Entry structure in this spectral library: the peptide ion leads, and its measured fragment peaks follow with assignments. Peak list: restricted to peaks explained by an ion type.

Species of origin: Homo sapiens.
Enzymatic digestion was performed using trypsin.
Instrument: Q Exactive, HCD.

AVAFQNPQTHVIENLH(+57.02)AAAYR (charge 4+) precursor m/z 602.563
171.112 100 b2
175.119 47 y1
214.117 15 int AAA
242.149 32 b3
338.179 17 y2
347.170 12 int AFQ
373.191 13 y6²⁺
409.218 16 y3
480.257 35 y4
551.292 77 y5
592.973 25 y15³⁺
607.816 14 y10²⁺
657.348 16 y11²⁺
725.877 20 y12²⁺
745.372 34 y6
776.406 18 y13²⁺
776.904 21 y13²⁺+i
888.960 33 y15²⁺
889.460 43 y15²⁺+i
972.497 16 y8
1101.539 26 y9
1214.624 42 y10
1313.691 16 y11
1314.685 17 y11+i
Confidence in the match: 90%